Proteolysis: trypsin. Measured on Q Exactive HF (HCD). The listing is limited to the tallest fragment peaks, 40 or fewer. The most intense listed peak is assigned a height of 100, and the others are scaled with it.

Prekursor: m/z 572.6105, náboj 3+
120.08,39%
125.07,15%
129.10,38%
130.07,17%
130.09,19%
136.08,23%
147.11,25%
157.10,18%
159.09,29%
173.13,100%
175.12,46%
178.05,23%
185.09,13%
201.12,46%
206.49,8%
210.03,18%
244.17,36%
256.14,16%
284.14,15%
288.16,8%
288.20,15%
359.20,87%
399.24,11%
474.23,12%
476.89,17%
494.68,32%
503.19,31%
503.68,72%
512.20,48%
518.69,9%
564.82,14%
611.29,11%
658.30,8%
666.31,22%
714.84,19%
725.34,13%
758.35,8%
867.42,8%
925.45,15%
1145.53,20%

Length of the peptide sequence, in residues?
15 residues.

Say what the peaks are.
175.12: y1, 359.20: y3, 474.23: y4, 611.29: y5, 725.34: y6, 925.45: y8, 1145.53: y10, 666.31: y11 2+, 714.84: y12 2+, 476.89: y12 3+, 758.35: y13 2+, 201.12: b2, 288.16: b3, 173.13: a2, 157.10: int(SP-CO), 185.09: int(SP), 256.14: int(PW-CO), 284.14: int(PW), 136.08: imm Y, 159.09: imm W

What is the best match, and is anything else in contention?
SLSPWGYSINHDPSR
Confidence: confident
Lower-ranked matches: none